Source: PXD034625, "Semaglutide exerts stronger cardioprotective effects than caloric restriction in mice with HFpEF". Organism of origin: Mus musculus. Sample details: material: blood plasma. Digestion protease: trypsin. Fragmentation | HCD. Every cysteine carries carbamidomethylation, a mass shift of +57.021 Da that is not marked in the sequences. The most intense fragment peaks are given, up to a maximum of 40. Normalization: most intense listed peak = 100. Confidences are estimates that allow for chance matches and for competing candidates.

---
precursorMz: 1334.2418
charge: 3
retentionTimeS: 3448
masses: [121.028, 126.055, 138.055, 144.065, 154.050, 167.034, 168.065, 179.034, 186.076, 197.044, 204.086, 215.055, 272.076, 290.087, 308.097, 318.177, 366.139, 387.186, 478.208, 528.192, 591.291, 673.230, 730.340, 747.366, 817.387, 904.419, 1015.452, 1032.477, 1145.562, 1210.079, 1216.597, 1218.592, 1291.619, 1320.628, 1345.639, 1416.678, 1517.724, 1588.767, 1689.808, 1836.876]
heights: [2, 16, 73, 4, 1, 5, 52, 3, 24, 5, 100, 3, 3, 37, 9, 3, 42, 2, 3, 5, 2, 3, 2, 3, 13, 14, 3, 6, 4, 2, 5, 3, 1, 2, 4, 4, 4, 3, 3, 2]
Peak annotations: -
Top hit: no confident match